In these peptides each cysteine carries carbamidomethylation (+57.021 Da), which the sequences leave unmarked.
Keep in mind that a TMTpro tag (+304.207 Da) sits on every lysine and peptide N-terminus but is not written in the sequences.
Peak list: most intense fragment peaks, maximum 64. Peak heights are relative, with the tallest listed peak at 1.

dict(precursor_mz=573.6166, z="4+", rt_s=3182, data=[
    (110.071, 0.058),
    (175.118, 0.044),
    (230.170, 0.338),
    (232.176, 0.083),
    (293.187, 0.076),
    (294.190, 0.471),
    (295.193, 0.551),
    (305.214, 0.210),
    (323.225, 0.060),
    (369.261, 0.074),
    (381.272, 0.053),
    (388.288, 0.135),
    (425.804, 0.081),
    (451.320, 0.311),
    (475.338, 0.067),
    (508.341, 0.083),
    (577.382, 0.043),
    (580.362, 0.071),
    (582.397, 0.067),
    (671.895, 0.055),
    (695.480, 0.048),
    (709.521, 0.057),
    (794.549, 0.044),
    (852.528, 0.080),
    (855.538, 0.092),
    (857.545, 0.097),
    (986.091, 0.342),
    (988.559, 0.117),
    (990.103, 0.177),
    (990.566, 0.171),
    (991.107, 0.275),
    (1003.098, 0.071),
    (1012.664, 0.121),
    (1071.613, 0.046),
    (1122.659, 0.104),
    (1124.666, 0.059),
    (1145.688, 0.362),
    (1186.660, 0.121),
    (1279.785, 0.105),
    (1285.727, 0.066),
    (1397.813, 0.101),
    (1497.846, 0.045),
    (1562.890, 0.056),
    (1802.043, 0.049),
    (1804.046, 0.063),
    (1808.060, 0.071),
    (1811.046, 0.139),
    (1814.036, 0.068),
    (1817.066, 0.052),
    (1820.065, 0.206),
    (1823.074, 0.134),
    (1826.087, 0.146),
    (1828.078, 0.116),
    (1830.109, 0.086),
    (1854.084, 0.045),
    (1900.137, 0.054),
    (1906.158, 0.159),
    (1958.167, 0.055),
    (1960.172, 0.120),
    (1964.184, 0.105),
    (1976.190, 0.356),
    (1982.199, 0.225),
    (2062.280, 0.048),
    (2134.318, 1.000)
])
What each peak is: whole tag = 305.214, b1^2+ = 369.261, b2^2+ = 425.804, y1 = 451.320, b3^2+ = 475.338, y2 = 580.362, y6^2+ = 671.895, a1 = 709.521, y3 = 1012.664, b6 = 1279.785
Potential peptides:
#1 KLVNTDKEK (90%)
Modified residues: only the fixed ones | Formula: C78[13C]28H183N17[15N]8O28 | Mass error: +0.3 ppm | Backbone bonds with an ion: 6 of 8 | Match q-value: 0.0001 | Source protein: SEC24 homolog D, COPII coat complex component (Sec24d, Q6NXL1) | Measured neutral mass: 2290.437 Da

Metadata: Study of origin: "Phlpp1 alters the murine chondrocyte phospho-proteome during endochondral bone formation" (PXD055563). The sample was sourced from Mus musculus. Sample conditions: material: chondrocytes; extract: total protein (unenriched); fraction: 07. Proteolysis was carried out with trypsin. Mass spectrometer: Orbitrap Fusion Lumos.